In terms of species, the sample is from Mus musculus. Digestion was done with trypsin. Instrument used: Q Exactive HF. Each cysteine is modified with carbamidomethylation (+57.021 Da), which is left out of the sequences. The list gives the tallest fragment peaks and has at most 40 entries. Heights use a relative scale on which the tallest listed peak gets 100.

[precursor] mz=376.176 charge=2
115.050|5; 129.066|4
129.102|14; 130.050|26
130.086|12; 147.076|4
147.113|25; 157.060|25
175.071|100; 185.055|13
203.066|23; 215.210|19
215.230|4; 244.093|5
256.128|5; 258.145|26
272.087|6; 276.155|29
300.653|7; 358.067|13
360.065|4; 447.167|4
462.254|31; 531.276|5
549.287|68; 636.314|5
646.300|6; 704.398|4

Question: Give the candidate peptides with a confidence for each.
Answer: DSSSVEK (prob. 99%)

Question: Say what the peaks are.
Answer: {"y1-H2O": 129.102, "y1-NH3": 130.086, "y1": 147.113, "a2": 175.071, "b2-H2O": 185.055, "b2": 203.066, "y2-H2O": 258.145, "b3-H2O": 272.087, "y2": 276.155, "y4": 462.254, "y5-H2O": 531.276, "y5": 549.287, "y6": 636.314}

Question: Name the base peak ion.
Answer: What appears at m/z 175.071 is a2, namely the first 2 residues (DS), charge 1+, minus CO.